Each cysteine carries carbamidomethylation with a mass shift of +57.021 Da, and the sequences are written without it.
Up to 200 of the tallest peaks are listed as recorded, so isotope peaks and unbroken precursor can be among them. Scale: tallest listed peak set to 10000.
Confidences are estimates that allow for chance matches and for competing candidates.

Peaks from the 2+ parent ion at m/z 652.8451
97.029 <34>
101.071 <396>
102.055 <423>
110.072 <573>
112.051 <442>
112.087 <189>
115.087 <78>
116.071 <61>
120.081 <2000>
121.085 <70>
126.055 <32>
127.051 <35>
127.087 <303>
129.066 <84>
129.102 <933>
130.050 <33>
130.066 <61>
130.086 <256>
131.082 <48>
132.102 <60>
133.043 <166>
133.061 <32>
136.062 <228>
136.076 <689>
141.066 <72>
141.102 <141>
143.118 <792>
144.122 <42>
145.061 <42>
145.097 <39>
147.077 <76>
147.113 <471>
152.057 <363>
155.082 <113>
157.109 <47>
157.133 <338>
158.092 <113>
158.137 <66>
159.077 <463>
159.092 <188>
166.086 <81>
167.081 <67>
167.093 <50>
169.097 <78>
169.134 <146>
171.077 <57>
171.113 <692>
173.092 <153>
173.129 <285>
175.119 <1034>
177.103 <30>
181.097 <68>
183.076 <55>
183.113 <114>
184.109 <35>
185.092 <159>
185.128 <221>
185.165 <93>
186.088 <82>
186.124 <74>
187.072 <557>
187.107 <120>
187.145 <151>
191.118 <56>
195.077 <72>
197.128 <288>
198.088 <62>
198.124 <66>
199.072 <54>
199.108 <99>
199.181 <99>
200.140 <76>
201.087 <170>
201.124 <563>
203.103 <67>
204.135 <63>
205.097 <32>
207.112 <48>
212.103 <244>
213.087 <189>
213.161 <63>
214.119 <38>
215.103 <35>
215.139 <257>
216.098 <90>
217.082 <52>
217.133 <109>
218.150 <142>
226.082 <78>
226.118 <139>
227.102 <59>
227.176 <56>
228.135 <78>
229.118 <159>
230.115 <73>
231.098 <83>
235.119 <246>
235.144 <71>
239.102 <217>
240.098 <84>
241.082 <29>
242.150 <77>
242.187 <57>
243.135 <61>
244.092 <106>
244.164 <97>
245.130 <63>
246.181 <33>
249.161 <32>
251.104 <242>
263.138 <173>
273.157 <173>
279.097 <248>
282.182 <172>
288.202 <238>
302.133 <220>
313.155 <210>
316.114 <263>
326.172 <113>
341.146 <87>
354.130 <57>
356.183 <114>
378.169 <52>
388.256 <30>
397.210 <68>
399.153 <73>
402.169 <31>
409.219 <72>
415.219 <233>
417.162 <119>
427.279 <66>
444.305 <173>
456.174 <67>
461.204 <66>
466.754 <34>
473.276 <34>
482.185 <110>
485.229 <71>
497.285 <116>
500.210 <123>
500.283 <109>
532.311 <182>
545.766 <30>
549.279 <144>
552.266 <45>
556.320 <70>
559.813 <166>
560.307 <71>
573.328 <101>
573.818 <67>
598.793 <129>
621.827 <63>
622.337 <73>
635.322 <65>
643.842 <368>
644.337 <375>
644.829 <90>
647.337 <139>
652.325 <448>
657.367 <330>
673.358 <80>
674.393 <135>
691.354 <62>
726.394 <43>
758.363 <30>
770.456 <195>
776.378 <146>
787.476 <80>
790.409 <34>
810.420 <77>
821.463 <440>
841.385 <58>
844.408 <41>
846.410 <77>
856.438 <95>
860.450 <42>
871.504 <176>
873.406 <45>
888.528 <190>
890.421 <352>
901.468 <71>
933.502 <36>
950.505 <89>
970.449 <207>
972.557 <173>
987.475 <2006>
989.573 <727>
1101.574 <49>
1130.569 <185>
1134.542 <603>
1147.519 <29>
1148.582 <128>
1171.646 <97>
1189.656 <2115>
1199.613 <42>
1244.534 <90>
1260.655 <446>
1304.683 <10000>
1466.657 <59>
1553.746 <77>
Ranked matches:
#1 DAETTLTELRR (99%)
Mods: none; Formula: C53H93N17O21; Precursor mass error: +1.9 ppm; Intensity explained: 41%; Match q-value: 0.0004; From protein: Keratin, type I cytoskeletal 18 (Krt18, P05784); Species: Mus musculus; Order not fixed by the main ion series: T7-E8, L9-R10
Peak labels: 1304.683: precursor, 1189.656: y10, 175.119: y1, 989.573: y8, 187.072: b2, 159.077: a2, 102.055: immonium E, 644.337: precursor-NH3++, 643.842: precursor-H2O++, 657.367: y5-NH3, 316.114: b3, 770.456: y6-NH3, 888.528: y7, 112.087: immonium R-NH3, 1130.569: b10, 871.504: y7-NH3, 444.305: y3, 972.557: y8-NH3, 559.813: y9++, 674.393: y5, 417.162: b4, 158.092: y1-NH3, 1171.646: y10-H2O, 787.476: y6, 399.153: b4-H2O, 556.320: y4-NH3, 427.279: y3-NH3, 157.109: y1-H2O

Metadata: Taxon: Mus musculus. The sample: strain: NOD; material: pancreatic islets. Proteolysis was carried out with trypsin. Instrument = timsTOF. Multiply charged fragments may be listed at their singly charged m/z, since the data were charge-deconvoluted.